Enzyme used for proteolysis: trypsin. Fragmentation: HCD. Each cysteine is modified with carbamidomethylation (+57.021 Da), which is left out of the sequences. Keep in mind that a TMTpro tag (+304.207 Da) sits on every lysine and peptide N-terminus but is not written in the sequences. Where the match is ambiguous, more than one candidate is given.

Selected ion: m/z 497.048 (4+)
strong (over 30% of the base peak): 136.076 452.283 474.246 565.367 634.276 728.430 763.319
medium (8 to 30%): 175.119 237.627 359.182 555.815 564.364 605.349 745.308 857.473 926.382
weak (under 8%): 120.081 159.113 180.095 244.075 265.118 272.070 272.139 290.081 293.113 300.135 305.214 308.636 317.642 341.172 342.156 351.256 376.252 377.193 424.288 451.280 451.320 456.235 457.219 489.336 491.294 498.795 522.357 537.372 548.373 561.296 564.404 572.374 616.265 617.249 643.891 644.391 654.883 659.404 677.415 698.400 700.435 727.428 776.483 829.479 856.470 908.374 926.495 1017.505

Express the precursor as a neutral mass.
Result 1984.163 Da; calc: (m/z − 1.00728) × 4.

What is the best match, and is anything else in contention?
1. ALTSVVNYREPK 0.99

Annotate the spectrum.
m/z 451.320: y1
m/z 548.373: y2
m/z 498.795: y5++
m/z 555.815: y6++
m/z 605.349: y7++
m/z 698.400: y9++
m/z 376.252: b1
m/z 489.336: b2
m/z 677.415: b4
m/z 776.483: b5
m/z 654.883: b9++
m/z 572.374: b3-H2O
m/z 659.404: b4-H2O
m/z 136.076: imm Y
m/z 305.214: whole tag